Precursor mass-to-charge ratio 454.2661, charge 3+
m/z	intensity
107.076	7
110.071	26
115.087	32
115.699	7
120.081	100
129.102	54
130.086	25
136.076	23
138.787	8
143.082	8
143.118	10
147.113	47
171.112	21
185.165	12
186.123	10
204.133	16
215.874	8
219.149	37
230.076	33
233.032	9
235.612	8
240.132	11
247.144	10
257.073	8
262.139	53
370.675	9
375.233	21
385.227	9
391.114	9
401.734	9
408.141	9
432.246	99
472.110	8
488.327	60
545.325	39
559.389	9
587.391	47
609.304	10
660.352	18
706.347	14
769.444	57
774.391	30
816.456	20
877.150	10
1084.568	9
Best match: KFVLVNDLGLDK
Confidence: secure
Lower-ranked matches: none found
Modifications: none
Mass error: +0.2 ppm
Matched intensity: 67%
Bonds covered: 8 of 11
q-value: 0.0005
Neutral mass: 1359.776 Da
Order not shown by the fragments: K1-V3, G9-L10
Interpreted peaks: 120.081 -> imm(F), 129.102 -> y1-H2O, 130.086 -> y1-NH3, 143.118 -> int(LG-CO), 147.113 -> y1, 171.112 -> int(LG), 219.149 -> int(FV-CO), 230.076 -> int(ND), 247.144 -> int(FV), 262.139 -> y2, 375.233 -> b3, 432.246 -> y4, 488.327 -> b4, 545.325 -> y5, 587.391 -> b5, 660.352 -> y6, 774.391 -> y7, 816.456 -> b7

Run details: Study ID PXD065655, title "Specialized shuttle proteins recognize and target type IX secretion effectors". Sampled organism(s): Flavobacterium johnsoniae. Sample details: strain: CJ1827 (streptomycin-resistant derivative of ATCC 17061); material: cell lysate; medium: Casitone Yeast Extract (CYE); extract: anti-GFP co-immunoprecipitation after DSSO cross-linking. Cleaved with trypsin. The mass spectrometer was Q Exactive Plus. The software merged each recognised isotope cluster into one peak at charge 1.